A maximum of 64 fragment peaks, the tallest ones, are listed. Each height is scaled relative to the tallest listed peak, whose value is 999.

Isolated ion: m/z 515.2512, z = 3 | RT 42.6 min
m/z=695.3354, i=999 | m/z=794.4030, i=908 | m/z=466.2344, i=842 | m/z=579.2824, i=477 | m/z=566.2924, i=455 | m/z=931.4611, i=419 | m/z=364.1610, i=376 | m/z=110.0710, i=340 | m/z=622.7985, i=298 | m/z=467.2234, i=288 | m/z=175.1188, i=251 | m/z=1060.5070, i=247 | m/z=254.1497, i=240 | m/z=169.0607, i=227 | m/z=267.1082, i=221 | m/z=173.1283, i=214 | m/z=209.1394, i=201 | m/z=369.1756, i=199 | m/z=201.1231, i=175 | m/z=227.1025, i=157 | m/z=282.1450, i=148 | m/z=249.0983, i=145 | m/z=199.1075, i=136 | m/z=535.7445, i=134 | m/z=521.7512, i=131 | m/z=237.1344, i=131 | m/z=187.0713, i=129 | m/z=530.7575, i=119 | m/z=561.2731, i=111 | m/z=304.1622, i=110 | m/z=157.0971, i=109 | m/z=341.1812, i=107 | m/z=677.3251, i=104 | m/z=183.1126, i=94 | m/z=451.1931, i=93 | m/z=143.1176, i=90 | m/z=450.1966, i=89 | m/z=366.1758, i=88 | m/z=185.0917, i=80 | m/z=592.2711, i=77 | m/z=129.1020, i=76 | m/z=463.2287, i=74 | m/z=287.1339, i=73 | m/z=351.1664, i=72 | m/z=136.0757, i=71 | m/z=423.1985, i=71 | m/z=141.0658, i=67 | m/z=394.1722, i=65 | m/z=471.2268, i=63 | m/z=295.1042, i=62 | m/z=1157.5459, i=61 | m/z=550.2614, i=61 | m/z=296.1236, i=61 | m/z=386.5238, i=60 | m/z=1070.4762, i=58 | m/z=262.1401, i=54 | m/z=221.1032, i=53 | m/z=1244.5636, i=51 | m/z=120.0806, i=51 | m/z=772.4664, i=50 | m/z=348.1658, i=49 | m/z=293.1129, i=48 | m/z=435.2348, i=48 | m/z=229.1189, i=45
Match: Q[+0.9840]GLSPEHVEVYER
P(correct): 0.99
Share of listed intensity explained: 84% | Cleavages seen: 11 of 12 | Precursor neutral mass: 1542.732 Da
Ions assigned: [(695.34, "y5"), (794.40, "y6"), (466.23, "y7++"), (579.28, "y9++"), (566.29, "y4"), (931.46, "y7"), (364.16, "internal PEH"), (110.07, "immonium H"), (622.80, "y10++"), (467.22, "y3"), (175.12, "y1"), (1060.51, "y8"), (169.06, "b2-H2O"), (267.11, "internal EH"), (173.13, "internal LS-CO"), (209.14, "internal HV-CO"), (369.18, "b4-H2O"), (201.12, "internal LS"), (227.10, "internal PE"), (282.15, "b3-H2O"), (249.10, "internal EH-H2O"), (199.11, "internal PE-CO"), (521.75, "y8-H2O++"), (237.13, "internal HV"), (187.07, "b2"), (530.76, "y8++"), (304.16, "y2"), (157.10, "internal SP-CO"), (677.33, "y5-H2O"), (183.11, "internal LS-H2O"), (451.19, "internal SPEH"), (450.20, "y3-NH3"), (366.18, "internal EHV"), (185.09, "internal SP"), (592.27, "internal PEHVE"), (463.23, "internal PEHV"), (287.13, "y2-NH3"), (136.08, "immonium Y"), (348.17, "internal EHV-H2O"), (293.11, "internal YE"), (229.12, "internal VE")]

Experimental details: This sample is of Homo sapiens origin. Sample details: clinical group: histologically normal; time: adult; material: testis; extract: basic reversed-phase peptide fractionation; method: basic reversed-phase fractionation, LTQ Orbitrap Elite; fraction: 17. These are HCD spectra.